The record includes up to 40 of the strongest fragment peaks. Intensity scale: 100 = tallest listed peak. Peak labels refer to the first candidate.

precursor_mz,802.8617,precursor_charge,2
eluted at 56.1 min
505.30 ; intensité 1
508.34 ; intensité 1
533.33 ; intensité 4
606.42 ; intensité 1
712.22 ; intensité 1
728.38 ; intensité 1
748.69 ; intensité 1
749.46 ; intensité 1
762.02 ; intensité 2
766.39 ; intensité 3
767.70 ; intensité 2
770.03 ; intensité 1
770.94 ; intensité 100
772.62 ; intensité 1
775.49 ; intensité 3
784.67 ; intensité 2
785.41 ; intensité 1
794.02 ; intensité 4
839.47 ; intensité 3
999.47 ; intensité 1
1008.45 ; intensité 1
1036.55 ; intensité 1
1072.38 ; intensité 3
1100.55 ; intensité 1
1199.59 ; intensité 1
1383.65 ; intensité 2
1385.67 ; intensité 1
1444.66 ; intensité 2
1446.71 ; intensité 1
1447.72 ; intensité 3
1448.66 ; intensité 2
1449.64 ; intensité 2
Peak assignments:
1072.38: y9
533.33: b2 +(tmtpro)-ID
794.02: precursor-H2O(2+)
Best match: (tmtpro)-IDM(ox)SSNNGC(cam)MR (0.55); (tmtpro)-IDMSSNNGC(cam)M(ox)R (0.05)
Measured neutral mass: 1603.709 Da

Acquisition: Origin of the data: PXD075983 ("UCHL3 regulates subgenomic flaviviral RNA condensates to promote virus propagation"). Sample source (organism): Homo sapiens. Experimental condition: strain: HEK293; material: streptavidin pulldown of cell lysate; extract: biotinylated proteins (BASU proximity labelling, streptavidin enrichment); mixed conditions: ZIKV sfRNA-BoxB or control RNA motif, Zika virus or mock infection. Peptides were produced with trypsin as the protease. Mass spectrometer: Q Exactive HF. Fragmentation method: CID. MS2 resolution: low (0.5 m/z tolerance).